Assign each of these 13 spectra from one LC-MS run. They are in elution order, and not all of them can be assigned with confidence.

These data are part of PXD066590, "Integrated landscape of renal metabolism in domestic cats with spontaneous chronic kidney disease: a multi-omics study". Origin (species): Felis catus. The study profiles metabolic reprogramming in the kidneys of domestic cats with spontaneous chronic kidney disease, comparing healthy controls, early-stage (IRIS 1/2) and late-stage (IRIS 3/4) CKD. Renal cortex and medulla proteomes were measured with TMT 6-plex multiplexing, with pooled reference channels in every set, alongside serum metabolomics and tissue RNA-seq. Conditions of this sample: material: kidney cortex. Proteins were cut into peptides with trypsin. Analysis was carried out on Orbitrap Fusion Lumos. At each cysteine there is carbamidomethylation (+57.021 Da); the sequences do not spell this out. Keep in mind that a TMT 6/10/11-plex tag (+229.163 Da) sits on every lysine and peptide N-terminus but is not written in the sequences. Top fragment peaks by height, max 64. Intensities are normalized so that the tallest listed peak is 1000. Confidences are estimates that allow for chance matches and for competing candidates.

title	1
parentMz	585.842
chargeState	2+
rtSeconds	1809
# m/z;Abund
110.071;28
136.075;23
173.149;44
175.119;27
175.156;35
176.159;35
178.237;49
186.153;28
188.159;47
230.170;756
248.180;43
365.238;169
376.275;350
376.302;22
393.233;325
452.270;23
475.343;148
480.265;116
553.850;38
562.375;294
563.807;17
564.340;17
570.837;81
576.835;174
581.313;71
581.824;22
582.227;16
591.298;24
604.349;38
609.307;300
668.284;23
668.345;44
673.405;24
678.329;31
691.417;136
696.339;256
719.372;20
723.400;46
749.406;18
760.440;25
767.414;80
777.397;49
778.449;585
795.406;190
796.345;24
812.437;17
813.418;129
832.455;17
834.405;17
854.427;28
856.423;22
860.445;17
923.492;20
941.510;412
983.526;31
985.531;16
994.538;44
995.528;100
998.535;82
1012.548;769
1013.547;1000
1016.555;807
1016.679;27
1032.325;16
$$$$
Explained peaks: nothing assigned
Matches: no peptide assigned

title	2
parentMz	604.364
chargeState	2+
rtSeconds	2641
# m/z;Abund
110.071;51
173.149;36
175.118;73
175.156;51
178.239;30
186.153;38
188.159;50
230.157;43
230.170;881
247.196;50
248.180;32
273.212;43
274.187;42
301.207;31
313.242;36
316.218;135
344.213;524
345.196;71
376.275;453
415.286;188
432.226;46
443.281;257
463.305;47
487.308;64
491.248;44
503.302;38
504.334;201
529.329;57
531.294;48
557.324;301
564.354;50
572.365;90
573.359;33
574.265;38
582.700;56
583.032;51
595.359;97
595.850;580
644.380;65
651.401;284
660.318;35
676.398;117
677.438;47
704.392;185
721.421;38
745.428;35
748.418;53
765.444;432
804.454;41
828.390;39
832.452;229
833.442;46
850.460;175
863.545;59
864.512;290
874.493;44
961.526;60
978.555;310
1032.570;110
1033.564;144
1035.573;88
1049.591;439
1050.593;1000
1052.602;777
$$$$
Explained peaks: nothing assigned
Matches: unknown

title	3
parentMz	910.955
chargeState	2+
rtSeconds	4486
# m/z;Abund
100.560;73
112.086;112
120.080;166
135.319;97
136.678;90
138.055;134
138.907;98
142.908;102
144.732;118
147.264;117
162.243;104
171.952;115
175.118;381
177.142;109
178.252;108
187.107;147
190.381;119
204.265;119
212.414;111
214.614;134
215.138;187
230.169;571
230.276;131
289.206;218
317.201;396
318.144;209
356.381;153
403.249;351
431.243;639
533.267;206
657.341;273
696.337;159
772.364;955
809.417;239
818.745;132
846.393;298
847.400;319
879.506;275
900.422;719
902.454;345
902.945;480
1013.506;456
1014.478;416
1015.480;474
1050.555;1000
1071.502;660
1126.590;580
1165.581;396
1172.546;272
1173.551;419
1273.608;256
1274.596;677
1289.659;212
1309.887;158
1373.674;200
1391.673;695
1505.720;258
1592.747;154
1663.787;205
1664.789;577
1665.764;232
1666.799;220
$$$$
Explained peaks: nothing assigned
Matches: not identified
Some peaks fit a peptide that may have been co-isolated: SNPEDQILYQTER/2 at m/z 911.46, with y1 175.118, b2 431.243, y4 533.267, b4 657.341, b5 772.364, y6 809.417, b6 900.422, b7 1013.506, y8 1050.555, b8 1126.590, y9 1165.581, b9 1289.659, y11 1391.673, y12 1505.720

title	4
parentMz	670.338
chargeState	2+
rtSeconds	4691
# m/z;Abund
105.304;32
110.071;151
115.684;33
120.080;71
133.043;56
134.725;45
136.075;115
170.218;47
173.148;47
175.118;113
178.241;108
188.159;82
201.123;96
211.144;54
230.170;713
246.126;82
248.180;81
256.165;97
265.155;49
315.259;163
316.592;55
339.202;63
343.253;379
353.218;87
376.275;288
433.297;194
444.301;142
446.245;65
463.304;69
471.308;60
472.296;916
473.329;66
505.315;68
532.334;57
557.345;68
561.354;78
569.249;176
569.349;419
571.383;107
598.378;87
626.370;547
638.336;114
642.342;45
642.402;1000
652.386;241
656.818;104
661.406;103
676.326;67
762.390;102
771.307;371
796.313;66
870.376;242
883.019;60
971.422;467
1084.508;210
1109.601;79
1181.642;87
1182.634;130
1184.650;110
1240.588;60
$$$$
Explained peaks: nothing assigned
Matches: not identified

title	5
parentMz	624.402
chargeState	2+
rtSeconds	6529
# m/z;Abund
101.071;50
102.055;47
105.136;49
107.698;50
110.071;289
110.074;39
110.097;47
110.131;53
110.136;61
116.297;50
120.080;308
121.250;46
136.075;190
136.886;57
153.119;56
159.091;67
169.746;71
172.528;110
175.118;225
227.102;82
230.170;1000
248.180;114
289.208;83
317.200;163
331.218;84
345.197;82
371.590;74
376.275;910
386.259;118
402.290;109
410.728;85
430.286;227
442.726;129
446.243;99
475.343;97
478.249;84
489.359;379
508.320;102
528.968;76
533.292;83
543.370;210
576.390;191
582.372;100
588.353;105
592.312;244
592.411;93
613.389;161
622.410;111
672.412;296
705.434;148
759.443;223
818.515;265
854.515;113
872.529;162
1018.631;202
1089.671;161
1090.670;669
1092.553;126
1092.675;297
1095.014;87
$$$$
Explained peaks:
  376.275 y1 +K
  489.359 y2 +I
  576.390 y3 +S
  705.434 y4 +E
  818.515 y5 +L
  317.200 b1 +S
  430.286 b2 +L
  543.370 b3 +L
  672.412 b4 +E
  759.443 b5 +S
  872.529 b6 +I
  854.515 b6-H2O
  289.208 a1
  402.290 a2
  102.055 imm. E
  230.170 whole tag
Matches:
- SLLESIK (85%)
Bonds covered: 6 of 6

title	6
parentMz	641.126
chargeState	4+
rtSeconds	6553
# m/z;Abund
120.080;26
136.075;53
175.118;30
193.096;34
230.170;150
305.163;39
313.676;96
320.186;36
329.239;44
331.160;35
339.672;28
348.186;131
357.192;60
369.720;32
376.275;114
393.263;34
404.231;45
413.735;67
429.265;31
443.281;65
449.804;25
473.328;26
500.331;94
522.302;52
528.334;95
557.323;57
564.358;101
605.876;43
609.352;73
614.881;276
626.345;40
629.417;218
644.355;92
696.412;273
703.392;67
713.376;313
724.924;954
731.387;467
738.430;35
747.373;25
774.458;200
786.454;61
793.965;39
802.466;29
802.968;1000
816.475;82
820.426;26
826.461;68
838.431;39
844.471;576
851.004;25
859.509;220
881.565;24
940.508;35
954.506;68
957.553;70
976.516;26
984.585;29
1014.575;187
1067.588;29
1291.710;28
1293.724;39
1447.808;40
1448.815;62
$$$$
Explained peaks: nothing assigned
Matches: no confident match

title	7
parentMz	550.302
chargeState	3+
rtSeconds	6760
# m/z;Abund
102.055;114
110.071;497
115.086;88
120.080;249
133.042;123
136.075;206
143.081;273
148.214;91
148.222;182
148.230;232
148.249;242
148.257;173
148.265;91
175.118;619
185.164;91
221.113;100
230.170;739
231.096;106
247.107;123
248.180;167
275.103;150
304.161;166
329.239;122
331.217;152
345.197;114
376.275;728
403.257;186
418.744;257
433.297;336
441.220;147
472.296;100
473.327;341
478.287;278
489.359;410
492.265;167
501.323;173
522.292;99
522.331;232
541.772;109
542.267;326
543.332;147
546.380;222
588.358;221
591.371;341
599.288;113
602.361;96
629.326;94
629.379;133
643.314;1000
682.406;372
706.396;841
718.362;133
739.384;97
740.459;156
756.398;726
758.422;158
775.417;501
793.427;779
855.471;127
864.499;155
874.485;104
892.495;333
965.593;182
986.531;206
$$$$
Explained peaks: nothing assigned
Matches: not identified
Some peaks fit a peptide that may have been co-isolated: TFLDSVLTTHER/3 at m/z 549.97, with y1 175.118, y2 304.161, y3 441.220, b2 478.287, y4 542.267, b3 591.371, y5 643.314, b4 706.396, y6 756.398, b5 793.427, y7 855.471, b6 892.495

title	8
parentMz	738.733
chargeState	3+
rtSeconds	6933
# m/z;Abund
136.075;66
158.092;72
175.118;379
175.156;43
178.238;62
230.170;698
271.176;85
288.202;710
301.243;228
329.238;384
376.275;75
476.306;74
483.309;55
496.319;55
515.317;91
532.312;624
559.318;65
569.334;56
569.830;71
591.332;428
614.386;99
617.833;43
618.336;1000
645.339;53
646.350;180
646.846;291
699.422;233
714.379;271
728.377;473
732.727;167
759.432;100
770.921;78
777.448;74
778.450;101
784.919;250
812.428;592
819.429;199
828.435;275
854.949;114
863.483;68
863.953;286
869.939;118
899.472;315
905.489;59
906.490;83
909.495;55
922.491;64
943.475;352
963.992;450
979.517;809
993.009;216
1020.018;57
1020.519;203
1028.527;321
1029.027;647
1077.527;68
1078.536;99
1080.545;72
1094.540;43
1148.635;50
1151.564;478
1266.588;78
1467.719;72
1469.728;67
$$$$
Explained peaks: nothing assigned
Matches: unassigned

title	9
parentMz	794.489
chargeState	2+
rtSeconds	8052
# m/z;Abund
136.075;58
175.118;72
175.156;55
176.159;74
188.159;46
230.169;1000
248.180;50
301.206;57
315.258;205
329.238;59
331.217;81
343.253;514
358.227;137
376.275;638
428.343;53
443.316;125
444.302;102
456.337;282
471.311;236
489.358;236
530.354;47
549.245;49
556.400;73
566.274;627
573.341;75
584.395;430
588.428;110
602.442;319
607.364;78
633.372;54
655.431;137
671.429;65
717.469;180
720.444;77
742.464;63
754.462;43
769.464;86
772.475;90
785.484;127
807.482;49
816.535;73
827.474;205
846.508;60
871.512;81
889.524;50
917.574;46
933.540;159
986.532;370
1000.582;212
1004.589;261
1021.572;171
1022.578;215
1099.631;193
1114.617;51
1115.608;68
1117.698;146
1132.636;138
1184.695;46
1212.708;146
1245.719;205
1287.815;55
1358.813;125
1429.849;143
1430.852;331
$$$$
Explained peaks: nothing assigned
Matches: no reliable match

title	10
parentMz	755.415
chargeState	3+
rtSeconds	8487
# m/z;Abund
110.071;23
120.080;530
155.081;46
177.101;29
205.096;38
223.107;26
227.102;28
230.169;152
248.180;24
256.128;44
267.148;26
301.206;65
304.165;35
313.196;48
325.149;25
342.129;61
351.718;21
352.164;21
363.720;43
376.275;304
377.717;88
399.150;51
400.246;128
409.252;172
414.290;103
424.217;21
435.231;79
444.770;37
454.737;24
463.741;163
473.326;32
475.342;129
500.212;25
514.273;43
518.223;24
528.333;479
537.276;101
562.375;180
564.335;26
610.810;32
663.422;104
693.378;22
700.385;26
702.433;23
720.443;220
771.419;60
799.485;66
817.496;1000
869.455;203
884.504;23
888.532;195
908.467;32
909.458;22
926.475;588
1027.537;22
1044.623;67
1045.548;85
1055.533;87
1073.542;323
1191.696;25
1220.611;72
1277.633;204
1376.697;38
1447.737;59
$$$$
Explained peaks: nothing assigned
Matches: no reliable match

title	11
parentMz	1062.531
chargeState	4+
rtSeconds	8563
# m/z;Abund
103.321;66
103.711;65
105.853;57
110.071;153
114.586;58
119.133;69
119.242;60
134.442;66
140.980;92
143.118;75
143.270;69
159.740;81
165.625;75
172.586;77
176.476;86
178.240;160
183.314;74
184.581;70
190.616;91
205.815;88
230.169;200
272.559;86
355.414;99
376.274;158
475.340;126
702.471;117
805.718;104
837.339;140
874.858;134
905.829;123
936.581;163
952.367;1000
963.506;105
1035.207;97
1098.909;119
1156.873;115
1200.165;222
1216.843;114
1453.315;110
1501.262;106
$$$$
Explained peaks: nothing assigned
Matches: unknown

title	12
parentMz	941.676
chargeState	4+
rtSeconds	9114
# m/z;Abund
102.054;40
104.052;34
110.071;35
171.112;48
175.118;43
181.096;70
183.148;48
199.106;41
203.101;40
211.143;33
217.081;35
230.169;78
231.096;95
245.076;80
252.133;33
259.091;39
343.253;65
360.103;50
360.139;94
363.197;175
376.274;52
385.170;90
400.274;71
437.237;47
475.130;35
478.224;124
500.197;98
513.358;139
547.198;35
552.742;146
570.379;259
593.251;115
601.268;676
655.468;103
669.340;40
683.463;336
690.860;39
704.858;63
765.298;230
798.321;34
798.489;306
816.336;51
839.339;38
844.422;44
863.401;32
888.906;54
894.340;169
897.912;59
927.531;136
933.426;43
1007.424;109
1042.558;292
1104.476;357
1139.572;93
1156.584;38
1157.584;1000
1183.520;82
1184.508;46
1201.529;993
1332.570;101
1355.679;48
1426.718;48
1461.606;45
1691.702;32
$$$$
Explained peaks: nothing assigned
Matches: not identified

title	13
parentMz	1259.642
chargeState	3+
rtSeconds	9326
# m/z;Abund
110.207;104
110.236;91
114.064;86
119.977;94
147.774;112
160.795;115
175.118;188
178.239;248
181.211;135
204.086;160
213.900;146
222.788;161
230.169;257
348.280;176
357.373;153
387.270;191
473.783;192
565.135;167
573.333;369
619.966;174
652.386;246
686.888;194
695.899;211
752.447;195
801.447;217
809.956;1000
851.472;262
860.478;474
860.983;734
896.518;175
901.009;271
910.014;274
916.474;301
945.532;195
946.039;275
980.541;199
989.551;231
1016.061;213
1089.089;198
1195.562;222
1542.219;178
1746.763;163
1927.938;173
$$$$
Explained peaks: nothing assigned
Matches: no reliable match